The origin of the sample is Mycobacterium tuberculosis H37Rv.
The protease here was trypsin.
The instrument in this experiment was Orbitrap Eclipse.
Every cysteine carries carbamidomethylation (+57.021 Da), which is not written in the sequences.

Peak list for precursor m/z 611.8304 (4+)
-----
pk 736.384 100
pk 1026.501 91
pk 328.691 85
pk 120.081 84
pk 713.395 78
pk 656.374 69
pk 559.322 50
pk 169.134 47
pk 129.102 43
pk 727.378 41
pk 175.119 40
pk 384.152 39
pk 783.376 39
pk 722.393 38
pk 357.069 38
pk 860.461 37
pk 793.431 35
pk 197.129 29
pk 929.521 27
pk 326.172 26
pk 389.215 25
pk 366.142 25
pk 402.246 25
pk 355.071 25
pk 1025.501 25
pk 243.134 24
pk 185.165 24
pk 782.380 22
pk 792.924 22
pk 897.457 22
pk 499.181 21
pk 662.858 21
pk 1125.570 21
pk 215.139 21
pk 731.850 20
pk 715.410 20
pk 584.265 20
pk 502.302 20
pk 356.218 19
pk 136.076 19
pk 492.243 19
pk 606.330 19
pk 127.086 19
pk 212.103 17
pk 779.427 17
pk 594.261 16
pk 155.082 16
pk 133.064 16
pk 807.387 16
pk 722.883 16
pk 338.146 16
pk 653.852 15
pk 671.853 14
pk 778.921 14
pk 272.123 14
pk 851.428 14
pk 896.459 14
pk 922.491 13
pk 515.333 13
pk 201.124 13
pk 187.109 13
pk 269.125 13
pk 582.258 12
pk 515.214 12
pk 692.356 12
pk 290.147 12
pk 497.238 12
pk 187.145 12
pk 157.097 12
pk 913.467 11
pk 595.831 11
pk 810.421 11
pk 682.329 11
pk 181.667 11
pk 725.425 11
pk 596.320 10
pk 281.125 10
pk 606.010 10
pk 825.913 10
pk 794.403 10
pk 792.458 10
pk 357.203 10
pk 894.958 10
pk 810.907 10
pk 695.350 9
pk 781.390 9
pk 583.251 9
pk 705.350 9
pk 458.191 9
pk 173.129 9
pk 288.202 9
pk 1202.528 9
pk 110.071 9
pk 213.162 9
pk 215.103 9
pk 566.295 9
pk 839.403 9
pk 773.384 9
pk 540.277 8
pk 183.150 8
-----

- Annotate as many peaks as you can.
  m/z 110.071: imm H
m/z 120.081: imm F
m/z 175.119: y1
m/z 212.103: int GPG
m/z 215.139: a2
m/z 243.134: b2
m/z 290.147: y2
m/z 328.691: y6++
m/z 356.218: b3
m/z 357.203: y7++
m/z 389.215: y3
m/z 502.302: y4
m/z 559.322: y5
m/z 656.374: y6
m/z 662.858: b13-H2O++
m/z 671.853: b13++
m/z 713.395: y7
m/z 727.378: b14-H2O++
m/z 736.384: b14++
m/z 792.458: b7
m/z 792.924: b15++
m/z 793.431: b15++ iso1
m/z 860.461: y8
m/z 894.958: b17++
m/z 929.521: b8

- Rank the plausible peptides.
  LEIISHVHPAGSTEIFGPGLVDR (0.99)

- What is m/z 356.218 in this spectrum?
  The annotation at m/z 356.218 is b3, which stands for the first 3 residues (LEI), charge 1+.

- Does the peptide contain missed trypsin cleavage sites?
  No missed sites.

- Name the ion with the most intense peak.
  m/z 736.384 = b14++; the first 14 residues (LEIISHVHPAGSTE), charge 2+.